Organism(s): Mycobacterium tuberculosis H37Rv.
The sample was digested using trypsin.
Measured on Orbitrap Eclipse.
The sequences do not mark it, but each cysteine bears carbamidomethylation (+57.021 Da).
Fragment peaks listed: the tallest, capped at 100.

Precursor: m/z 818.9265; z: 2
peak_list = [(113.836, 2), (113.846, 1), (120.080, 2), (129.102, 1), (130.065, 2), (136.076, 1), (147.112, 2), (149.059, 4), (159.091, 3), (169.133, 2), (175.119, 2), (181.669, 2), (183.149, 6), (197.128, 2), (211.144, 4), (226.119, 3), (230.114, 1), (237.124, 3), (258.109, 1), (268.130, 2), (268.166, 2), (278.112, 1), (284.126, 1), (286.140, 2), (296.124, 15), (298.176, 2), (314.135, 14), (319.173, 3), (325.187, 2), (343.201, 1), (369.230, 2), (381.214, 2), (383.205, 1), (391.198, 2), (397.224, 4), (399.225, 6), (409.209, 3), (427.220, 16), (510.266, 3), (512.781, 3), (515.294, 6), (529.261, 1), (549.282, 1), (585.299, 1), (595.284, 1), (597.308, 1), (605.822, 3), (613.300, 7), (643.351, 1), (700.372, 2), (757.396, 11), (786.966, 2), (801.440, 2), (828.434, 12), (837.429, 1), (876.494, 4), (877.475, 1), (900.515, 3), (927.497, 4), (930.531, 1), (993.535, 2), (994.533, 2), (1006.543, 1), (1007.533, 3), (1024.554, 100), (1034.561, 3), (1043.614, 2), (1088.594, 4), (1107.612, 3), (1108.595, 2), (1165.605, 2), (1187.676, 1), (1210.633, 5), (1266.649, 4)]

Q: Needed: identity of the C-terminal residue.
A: Arginine, symbol R.

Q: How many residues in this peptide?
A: Length: 16 residues.

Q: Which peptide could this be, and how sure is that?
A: (ac)-SSPLWPVAGGQPVSGR - 0.99

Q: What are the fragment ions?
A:
159.091  imm. W
169.133  internal PV-CO
175.119  y1
183.149  internal PL-CO
197.128  internal PV
211.144  internal PL
226.119  internal QP
268.166  internal PVA
286.140  a3
296.124  b3-H2O
298.176  internal SPL
314.135  b3
319.173  y3
325.187  internal QPV
383.205  internal WPV
397.224  internal PLW
399.225  a4
409.209  b4-H2O
427.220  b4
510.266  internal PVAGGQ
512.781  y11²⁺
515.294  y5
595.284  b5-H2O
597.308  y12-NH3²⁺
605.822  y12²⁺
613.300  b5
643.351  y6
700.372  y7
757.396  y8
828.434  y9
927.497  y10
1006.543  y11-H2O
1007.533  y11-NH3
1024.554  y11
1210.633  y12

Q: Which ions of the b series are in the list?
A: b3, b4 and b5.

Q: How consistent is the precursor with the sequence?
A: Error +0.9 ppm vs. calculated m/z 818.9257.

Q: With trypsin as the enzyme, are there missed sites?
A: No.

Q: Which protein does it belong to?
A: PPE family protein (ERS007681_00664, A0A0T9AVQ5), residues 2 to 17 (other genes whose proteins hold it: 2).